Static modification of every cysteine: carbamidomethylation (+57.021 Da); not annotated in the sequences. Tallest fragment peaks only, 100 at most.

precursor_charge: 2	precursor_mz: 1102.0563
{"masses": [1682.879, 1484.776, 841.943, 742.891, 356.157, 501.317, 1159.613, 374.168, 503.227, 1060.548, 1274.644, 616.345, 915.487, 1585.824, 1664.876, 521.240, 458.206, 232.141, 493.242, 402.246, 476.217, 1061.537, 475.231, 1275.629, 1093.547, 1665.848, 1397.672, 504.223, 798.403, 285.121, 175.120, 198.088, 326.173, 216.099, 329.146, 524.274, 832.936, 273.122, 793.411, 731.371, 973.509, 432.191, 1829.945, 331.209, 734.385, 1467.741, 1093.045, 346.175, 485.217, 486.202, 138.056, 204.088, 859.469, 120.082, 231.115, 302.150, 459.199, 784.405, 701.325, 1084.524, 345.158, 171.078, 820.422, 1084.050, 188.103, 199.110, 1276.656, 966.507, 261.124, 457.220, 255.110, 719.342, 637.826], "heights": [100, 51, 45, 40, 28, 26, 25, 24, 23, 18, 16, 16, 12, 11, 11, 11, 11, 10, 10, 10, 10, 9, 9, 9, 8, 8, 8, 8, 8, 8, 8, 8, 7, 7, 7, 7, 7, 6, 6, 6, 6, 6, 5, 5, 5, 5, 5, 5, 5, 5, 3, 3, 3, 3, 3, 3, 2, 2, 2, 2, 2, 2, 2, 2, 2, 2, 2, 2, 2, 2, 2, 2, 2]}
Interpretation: ASNTFPTPLDVSNKDDVAVGR (99%)
Mods: none
Molecular formula: C94H151N27O34
Theoretical neutral mass: 2202.0917 Da
Mass error: +2.9 ppm
Bonds covered: 17 of 20
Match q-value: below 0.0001
Measured neutral mass: 2202.098 Da
Explained peaks: 120.082 immonium F, 175.120 y1+, 188.103 int. NT-CO, 198.088 int. NT-H2O, 199.110 int. PT, 216.099 int. NT, 232.141 y2+, 255.110 b3-H2O+, 273.122 b3+, 326.173 int. PLD, 331.209 y3+, 346.175 a4+, 356.157 b4-H2O+, 374.168 b4+, 402.246 y4+, 493.242 a5+, 501.317 y5+, 503.227 b5-H2O+, 521.240 b5+, 524.274 int. PTPLD, 616.345 y6+, 637.826 y12++, 701.325 b7-H2O+, 719.342 b7+, 731.371 y7+, 734.385 y14-NH3++, 742.891 y14++, 784.405 y15-H2O++, 793.411 y15++, 832.936 y16-H2O++, 841.943 y16++, 859.469 y8+, 915.487 y17++, 973.509 y9+, 1060.548 y10+, 1093.045 precursor-H2O++, 1093.547 precursor-NH3++, 1159.613 y11+, 1274.644 y12+, 1467.741 y14-NH3+, 1484.776 y14+, 1585.824 y15+, 1664.876 y16-H2O+, 1665.848 y16-NH3+, 1682.879 y16+, 1829.945 y17+

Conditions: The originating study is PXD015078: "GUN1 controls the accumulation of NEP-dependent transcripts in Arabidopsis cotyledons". Material from Arabidopsis thaliana was analysed. Sample conditions: strain: Col-0; genotype: wild type; material: seedlings (cotyledons); treatment: none (no lincomycin); time: 6 days after sowing; extract: soluble protein fraction. The peptides result from digestion with trypsin. The measurements were made on Q Exactive.